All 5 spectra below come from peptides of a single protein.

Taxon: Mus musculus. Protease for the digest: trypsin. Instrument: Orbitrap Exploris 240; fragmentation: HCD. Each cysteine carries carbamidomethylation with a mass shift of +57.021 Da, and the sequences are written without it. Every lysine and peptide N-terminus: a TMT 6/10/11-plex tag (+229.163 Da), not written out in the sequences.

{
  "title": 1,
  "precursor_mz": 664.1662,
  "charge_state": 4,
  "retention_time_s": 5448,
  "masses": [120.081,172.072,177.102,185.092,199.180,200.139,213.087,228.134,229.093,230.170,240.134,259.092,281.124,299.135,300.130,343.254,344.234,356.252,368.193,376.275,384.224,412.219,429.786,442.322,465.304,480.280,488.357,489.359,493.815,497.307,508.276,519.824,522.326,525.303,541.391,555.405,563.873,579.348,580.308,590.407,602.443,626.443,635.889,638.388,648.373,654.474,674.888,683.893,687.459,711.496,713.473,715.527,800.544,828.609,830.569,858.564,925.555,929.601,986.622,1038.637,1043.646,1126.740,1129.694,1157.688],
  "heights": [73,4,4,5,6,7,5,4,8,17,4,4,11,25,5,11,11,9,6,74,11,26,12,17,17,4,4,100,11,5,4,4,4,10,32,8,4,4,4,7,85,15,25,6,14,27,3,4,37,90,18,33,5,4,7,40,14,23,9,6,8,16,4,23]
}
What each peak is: y1 = 376.275 | y2 = 489.359 | y3 = 602.443 | y4 = 715.527 | y5 = 828.609 | y8 = 1126.740 | y8++ = 563.873 | b1 = 343.254 | b2 = 442.322 | b3 = 541.391 | b4 = 654.474 | b5 = 711.496 | b6 = 858.564 | b7 = 929.601 | b8 = 986.622 | b9 = 1043.646 | b10 = 1157.688 | a6 = 830.569 | a10 = 1129.694 | int GN = 172.072 | int PS = 185.092 | int NI-CO = 200.139 | int NI = 228.134 | int GGN = 229.093 | int PSN-H2O = 281.124 | int PSN = 299.135 | int AGGN = 300.130 | int PSNL = 412.219 | int PSNLL = 525.303 | int PSNLLL = 638.388 | immonium F = 120.081 | cleaved tag = 230.170
Best match: IVVLGFAGGNIASVPSNLLLLK (prob. 0.99)

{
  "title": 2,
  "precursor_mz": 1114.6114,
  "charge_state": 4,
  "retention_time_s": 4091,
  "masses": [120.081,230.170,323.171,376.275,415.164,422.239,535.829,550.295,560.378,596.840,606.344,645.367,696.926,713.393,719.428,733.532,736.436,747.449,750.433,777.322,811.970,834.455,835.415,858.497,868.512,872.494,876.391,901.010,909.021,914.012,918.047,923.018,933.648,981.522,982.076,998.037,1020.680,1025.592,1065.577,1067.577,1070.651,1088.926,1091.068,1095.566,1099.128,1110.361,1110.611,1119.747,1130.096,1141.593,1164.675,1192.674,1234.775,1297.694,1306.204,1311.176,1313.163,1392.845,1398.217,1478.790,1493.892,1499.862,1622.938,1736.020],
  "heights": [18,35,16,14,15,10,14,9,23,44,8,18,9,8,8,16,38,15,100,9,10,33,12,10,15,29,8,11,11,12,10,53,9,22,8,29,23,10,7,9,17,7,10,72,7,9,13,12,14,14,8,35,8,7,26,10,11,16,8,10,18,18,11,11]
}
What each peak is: y1 = 376.275 | y2 = 733.532 | y4 = 933.648 | y5 = 1020.680 | y6 = 1119.747 | y6++ = 560.378 | y7 = 1234.775 | y9 = 1392.845 | y9++ = 696.926 | y10 = 1493.892 | y10++ = 747.449 | y11 = 1622.938 | y11++ = 811.970 | y12 = 1736.020 | y12++ = 868.512 | y13++ = 918.047 | y15++ = 982.076 | y16++ = 1025.592 | y17++ = 1099.128 | y21++ = 1306.204 | y24++ = 1478.790 | b5 = 835.415 | b6 = 1192.674 | b6++ = 596.840 | b7++ = 645.367 | b9 = 1499.862 | b9++ = 750.433 | b11++ = 872.494 | b12++ = 923.018 | b15++ = 1065.577 | b16++ = 1130.096 | b20++ = 1311.176 | y21-NH3++ = 1297.694 | b12-H2O++ = 914.012 | a6 = 1164.675 | precursor-NH3++++ = 1110.361 | int PGME = 415.164 | immonium F = 120.081 | cleaved tag = 230.170 | precursor-NH3++++ iso1 = 1110.611
Best match: GQYQEKPPLPFTPGMEFSGAVLETGTDVSTVKK (prob. 0.99)

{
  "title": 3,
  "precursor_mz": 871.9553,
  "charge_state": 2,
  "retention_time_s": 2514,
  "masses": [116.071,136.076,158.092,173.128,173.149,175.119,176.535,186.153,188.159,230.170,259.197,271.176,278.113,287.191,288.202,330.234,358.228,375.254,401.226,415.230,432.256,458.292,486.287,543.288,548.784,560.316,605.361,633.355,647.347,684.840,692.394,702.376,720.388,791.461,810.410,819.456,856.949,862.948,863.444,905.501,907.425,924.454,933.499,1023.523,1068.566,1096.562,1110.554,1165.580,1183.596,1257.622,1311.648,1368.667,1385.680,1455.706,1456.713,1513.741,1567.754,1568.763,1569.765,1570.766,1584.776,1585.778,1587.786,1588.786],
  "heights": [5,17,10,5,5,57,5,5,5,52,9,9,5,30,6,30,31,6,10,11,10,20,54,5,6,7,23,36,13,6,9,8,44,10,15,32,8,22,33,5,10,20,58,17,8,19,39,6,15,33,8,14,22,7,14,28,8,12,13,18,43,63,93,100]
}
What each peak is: y1 = 175.119 | y2 = 288.202 | y4 = 432.256 | y5 = 560.316 | y6 = 647.347 | y7 = 810.410 | y8 = 924.454 | y9 = 1023.523 | y10 = 1110.554 | y11 = 1257.622 | y12 = 1385.680 | y13 = 1456.713 | b1 = 287.191 | b2 = 358.228 | b3 = 486.287 | b4 = 633.355 | b5 = 720.388 | b6 = 819.456 | b7 = 933.499 | b8 = 1096.562 | b9 = 1183.596 | b10 = 1311.648 | b11 = 1368.667 | b12 = 1455.706 | y1-NH3 = 158.092 | y2-NH3 = 271.176 | y4-NH3 = 415.230 | y5-NH3 = 543.288 | y8-NH3 = 907.425 | b5-H2O = 702.376 | b9-H2O = 1165.580 | a1 = 259.197 | a2 = 330.234 | a3 = 458.292 | a4 = 605.361 | a5 = 692.394 | a6 = 791.461 | a7 = 905.501 | a8 = 1068.566 | precursor-H2O++ = 862.948 | precursor-NH3++ = 863.444 | int NY = 278.113 | immonium Y = 136.076 | cleaved tag = 230.170
Best match: GAQFSVNYSQGSLR (prob. 0.99)

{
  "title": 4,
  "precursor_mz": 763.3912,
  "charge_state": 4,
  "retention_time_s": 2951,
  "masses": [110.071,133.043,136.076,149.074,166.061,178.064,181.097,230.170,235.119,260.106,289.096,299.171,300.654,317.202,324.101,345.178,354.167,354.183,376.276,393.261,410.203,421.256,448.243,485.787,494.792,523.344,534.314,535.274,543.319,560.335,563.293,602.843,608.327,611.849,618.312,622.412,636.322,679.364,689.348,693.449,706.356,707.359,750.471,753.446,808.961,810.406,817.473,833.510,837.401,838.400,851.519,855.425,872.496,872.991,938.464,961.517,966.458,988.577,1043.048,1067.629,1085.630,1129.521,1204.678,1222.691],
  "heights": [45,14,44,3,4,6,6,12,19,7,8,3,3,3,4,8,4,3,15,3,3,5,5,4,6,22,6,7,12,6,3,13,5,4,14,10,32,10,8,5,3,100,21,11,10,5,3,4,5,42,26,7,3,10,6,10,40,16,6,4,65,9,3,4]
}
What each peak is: y1 = 376.276 | y2 = 523.344 | y3 = 622.412 | y4 = 693.449 | y5 = 750.471 | y6 = 851.519 | y7 = 988.577 | y7++ = 494.792 | y8 = 1085.630 | y8++ = 543.319 | y9 = 1222.691 | y9++ = 611.849 | y12++ = 753.446 | y13++ = 817.473 | y15++ = 961.517 | y16++ = 1043.048 | b1 = 317.202 | b2 = 448.243 | b3 = 535.274 | b4 = 636.322 | b5 = 707.359 | b6 = 838.400 | b7 = 966.458 | b8 = 1129.521 | y6-H2O = 833.510 | y7-H2O++ = 485.787 | y8-H2O = 1067.629 | y8-H2O++ = 534.314 | y9-H2O = 1204.678 | y9-H2O++ = 602.843 | y13-NH3++ = 808.961 | y14-H2O++ = 872.496 | y14-NH3++ = 872.991 | b4-H2O = 618.312 | b5-H2O = 689.348 | a4 = 608.327 | a5 = 679.364 | a6 = 810.406 | a7 = 938.464 | int HP = 235.119 | int MQ = 260.106 | int CQ = 289.096 | int QGL = 299.171 | int YC = 324.101 | int GLIH = 421.256 | int PHTGAV = 563.293 | immonium H = 110.071 | immonium C(cam) = 133.043 | immonium Y = 136.076 | cleaved tag = 230.170
Best match: SMSTAMQYCQQGLIHPHTGAVFK (prob. 0.99)

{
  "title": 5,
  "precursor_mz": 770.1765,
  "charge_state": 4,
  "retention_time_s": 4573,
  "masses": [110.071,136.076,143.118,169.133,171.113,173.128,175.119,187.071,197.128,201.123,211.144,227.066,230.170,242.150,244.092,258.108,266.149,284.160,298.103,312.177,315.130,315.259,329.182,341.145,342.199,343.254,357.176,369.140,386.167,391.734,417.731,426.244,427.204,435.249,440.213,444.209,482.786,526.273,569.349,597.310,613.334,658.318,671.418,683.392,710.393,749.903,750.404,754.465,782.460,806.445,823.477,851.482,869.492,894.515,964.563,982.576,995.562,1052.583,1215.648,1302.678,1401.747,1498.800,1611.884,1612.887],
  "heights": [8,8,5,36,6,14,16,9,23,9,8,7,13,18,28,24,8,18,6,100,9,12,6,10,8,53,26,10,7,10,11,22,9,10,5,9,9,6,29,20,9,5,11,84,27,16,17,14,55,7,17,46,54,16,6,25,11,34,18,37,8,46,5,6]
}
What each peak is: y1 = 175.119 | y2 = 312.177 | y3 = 427.204 | y4 = 526.273 | y5 = 597.310 | y6 = 710.393 | y7 = 823.477 | y8 = 894.515 | y9 = 995.562 | y10 = 1052.583 | y11 = 1215.648 | y12 = 1302.678 | y13 = 1401.747 | y14 = 1498.800 | y14++ = 749.903 | y15 = 1611.884 | y15++ = 806.445 | b1 = 343.254 | b3 = 569.349 | b4 = 683.392 | b5 = 782.460 | b6 = 869.492 | b7 = 982.576 | b6-H2O = 851.482 | b7-H2O = 964.563 | a1 = 315.259 | a5 = 754.465 | int AV-CO = 143.118 | int PV-CO = 169.133 | int AV = 171.113 | int SL-CO = 173.128 | int DA = 187.071 | int PV = 197.128 | int SL = 201.123 | int LP = 211.144 | int LQ = 242.150 | int EN = 244.092 | int DAA = 258.108 | int PVS-H2O = 266.149 | int PVS = 284.160 | int QDA = 315.130 | int SLQ = 329.182 | int PEN = 341.145 | int LQD = 357.176 | int QDAA = 386.167 | int PENV = 440.213 | int SLQD = 444.209 | immonium H = 110.071 | immonium Y = 136.076 | cleaved tag = 230.170 | y14++ iso1 = 750.404 | y15 iso1 = 1612.887
Best match: IPENVSLQDAAVLPVSYGTAILAVDHR (prob. 0.99)

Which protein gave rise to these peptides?
Quinone oxidoreductase-like protein 2 (Cryzl2, Q3UNZ8).

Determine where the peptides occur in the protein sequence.
GQYQEKPPLPFTPGMEFSGAVLETGTDVSTVKK (73-105), IPENVSLQDAAVLPVSYGTAILAVDHR (132-158), GAQFSVNYSQGSLR (209-222), IVVLGFAGGNIASVPSNLLLLK (259-280), SMSTAMQYCQQGLIHPHTGAVFK (303-325).

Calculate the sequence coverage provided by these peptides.
The covered part amounts to 119 of 350 residues (34%).